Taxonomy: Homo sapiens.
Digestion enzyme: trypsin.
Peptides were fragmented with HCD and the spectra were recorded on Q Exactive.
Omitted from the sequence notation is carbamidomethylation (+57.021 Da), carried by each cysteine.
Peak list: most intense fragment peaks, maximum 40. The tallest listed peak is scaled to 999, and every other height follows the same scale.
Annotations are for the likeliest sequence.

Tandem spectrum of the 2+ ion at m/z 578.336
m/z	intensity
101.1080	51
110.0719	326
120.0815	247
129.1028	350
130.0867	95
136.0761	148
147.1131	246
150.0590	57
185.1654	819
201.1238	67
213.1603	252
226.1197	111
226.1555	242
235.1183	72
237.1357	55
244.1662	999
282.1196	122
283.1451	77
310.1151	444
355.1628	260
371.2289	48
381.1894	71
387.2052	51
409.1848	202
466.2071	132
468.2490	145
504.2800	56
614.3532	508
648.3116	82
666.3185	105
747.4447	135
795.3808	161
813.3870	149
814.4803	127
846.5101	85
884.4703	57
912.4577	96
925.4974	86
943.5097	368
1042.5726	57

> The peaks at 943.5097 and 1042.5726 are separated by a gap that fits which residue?
Peak-to-peak difference 99.0629; matches valine (V), residue mass 99.0684.

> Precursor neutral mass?
Evaluating 2 × (m/z − 1.00728) gives 1154.657 Da.

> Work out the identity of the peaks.
- y1, 147.1131
- y5, 614.3532
- y8, 943.5097
- y9, 1042.5726
- b2, 213.1603
- y1-H2O, 129.1028
- y1-NH3, 130.0867
- y3-H2O, 371.2289
- y8-H2O, 925.4974
- a2, 185.1654
- internal PQE, 355.1628
- internal LPQE, 468.2490
- imm(K), 101.1080

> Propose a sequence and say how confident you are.
LVESLPQEIK [high, 99%]

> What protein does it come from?
Large ribosomal subunit protein bL12m (MRPL12, P52815), residues 164 to 173.

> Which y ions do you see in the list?
y1, y5, y8 and y9.